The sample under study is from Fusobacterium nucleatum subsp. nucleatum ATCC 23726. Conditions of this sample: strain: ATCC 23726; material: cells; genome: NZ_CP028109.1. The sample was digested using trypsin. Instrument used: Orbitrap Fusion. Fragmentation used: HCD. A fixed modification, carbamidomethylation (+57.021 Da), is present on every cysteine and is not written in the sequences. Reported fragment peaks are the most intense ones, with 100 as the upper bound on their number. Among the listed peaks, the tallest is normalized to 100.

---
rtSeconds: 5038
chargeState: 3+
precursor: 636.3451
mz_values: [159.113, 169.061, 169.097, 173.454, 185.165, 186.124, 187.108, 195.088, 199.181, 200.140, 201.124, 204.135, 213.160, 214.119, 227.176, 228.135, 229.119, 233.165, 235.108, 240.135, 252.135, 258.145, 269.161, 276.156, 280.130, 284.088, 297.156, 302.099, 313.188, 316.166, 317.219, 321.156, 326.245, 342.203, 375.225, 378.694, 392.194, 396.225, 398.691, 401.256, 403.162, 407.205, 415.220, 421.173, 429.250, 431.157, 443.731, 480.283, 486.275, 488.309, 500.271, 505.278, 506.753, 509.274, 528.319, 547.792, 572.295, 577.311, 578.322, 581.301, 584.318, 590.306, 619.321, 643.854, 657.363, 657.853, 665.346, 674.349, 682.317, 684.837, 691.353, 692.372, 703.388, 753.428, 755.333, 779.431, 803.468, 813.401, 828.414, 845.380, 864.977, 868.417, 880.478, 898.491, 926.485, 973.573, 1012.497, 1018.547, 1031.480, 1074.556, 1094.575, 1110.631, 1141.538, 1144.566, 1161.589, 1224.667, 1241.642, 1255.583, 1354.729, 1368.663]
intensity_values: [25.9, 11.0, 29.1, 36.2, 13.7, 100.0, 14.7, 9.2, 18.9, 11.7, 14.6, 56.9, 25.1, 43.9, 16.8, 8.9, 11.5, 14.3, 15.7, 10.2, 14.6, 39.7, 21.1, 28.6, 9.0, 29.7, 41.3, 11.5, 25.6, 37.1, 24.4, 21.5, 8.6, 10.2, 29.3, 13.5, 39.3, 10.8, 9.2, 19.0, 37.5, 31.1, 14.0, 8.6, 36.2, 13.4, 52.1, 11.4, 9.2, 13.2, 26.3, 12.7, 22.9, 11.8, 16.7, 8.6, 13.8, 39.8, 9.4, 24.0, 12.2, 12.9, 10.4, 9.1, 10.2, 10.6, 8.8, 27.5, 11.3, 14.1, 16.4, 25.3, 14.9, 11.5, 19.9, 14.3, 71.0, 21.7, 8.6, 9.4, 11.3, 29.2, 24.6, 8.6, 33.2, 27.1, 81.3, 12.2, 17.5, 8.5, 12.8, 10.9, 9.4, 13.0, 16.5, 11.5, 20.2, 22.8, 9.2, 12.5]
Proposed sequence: NVVLILNEPSHNPTGFR (confidence 0.35); NVVIILNEPSHNPTGFR (confidence 0.30); NVVLIINEPSHNPTGFR (confidence 0.30)
The sequence fits with Ile and with Leu.
Precursor neutral mass: 1906.013 Da
Fragment annotation (best match):
577.311	y5
691.353	y6
828.414	y7
1012.497	y9
506.753	y9^2+
1141.538	y10
1255.583	y11
1368.663	y12
684.837	y12^2+
214.119	b2
313.188	b3
186.124	a2
Probably mixed in: EGDFISVSGHTGEIYLGK, 3+, precursor 636.98. Ions: y2 204.135, b3 302.099, y3 317.219, y4 480.283, y7 779.431, y8 880.478, y10 1074.556, y11 1161.589